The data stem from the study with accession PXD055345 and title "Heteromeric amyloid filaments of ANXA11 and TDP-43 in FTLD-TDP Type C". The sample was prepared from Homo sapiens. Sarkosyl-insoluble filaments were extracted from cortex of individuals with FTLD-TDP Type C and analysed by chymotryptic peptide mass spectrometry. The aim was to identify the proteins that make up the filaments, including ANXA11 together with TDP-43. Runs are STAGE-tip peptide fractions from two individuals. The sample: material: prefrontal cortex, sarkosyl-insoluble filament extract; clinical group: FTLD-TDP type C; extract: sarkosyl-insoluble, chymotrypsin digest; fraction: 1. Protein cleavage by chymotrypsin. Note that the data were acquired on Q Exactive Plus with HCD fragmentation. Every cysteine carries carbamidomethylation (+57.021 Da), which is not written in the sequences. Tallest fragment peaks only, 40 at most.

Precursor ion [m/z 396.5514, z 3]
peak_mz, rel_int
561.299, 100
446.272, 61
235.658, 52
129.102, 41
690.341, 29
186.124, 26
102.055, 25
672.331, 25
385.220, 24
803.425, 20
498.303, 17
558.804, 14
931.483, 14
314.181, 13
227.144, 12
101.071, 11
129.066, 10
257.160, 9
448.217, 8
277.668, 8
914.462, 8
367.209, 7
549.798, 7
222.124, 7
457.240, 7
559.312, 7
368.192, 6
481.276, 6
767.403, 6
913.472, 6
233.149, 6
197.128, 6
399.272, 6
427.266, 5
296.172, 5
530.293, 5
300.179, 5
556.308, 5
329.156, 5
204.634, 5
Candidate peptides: {"AGKQLEDGRTL": 0.99}
Modified residues: none
Formula: C49H86N16O18
Calculated monoisotopic mass: 1186.6306 Da
Matched intensity: 73%
Bonds covered: 8 of 10
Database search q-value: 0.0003
Residues whose order the peaks leave open: G8-R9, T10-L11
Assigned peaks:
233.149: y2
446.272: y4
561.299: y5
690.341: y6
803.425: y7
931.483: y8
530.293: y9^2+
558.804: y10^2+
129.066: b2
257.160: b3
385.220: b4
498.303: b5
186.124: y3-H2O^2+
672.331: y6-H2O
913.472: y8-H2O
914.462: y8-NH3
457.240: y8-H2O^2+
549.798: y10-H2O^2+
367.209: b4-H2O
368.192: b4-NH3
481.276: b5-NH3
101.071: a2
314.181: internal GKQ
329.156: internal DGR
427.266: internal GKQL
102.055: imm E